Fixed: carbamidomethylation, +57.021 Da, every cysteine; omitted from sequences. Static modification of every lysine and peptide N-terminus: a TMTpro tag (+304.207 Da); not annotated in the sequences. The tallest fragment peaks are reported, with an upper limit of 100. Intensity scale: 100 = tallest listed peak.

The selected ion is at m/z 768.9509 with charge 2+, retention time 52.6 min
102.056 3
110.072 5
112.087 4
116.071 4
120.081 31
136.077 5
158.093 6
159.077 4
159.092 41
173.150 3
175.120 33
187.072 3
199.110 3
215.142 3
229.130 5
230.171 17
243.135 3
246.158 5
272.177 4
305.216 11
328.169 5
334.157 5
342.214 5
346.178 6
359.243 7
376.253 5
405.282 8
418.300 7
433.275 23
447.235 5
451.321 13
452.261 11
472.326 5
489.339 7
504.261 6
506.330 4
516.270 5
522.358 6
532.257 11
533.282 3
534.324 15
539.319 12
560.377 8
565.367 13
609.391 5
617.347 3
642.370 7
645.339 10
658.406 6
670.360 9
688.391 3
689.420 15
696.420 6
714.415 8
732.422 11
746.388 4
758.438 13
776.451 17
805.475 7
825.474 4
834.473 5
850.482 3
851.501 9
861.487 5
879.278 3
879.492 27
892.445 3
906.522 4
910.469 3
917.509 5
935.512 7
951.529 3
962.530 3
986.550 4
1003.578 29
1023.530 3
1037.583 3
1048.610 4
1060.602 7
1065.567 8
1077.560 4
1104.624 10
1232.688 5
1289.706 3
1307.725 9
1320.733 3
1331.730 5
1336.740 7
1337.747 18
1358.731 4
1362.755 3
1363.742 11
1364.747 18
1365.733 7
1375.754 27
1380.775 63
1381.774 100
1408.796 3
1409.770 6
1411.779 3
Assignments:
175.120 y1 +R
246.158 y2 +A
359.243 y3 +L
472.326 y4 +I
658.406 y5 +W
805.475 y6 +F
906.522 y7 +T
1003.578 y8 +P
1104.624 y9 +T
433.275 b1 +Q
534.324 b2 +T
732.422 b4 +PT
879.492 b5 +F
1065.567 b6 +W
158.093 y1-NH3
229.130 y2-NH3
342.214 y3-NH3
986.550 y8-NH3
714.415 b4-H2O
861.487 b5-H2O
405.282 a1
506.330 a2
851.501 a5
1037.583 a6
328.169 int PTF-H2O
346.178 int PTF
532.257 int PTFW
645.339 int PTFWI
112.087 imm. R-NH3
120.081 imm. F
159.092 imm. W
305.216 cleaved tag
Putative peptide: QTPTFWILAR - 99%
Mods: only the fixed ones | Molecular formula: C67[13C]7H114N16[15N]2O17 | Theoretical neutral mass: 1535.8785 Da | Error: +5.7 ppm | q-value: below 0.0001 | Source protein: NEDD8-activating enzyme E1 regulatory subunit (Nae1, Q8VBW6) | Residues: 300-309 | Measured neutral mass: 1535.887 Da
Apparently also in the isolation window: ALAESWNAAFLESSAK, charge 3, m/z 768.43; its peaks: y1 451.321, b2 489.339, y2 522.358, b3 560.377, y3 609.391, b4 689.420, y4 696.420, b5 776.451, b6 962.530

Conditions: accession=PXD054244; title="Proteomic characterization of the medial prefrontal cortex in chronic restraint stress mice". In terms of species, the sample is from Mus musculus. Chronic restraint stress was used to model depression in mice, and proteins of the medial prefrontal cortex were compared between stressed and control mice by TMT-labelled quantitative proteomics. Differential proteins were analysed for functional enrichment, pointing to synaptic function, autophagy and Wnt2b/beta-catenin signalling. Conditions of this sample: material: medial prefrontal cortex. Digestion was done with trypsin. MS used: Orbitrap Fusion Lumos.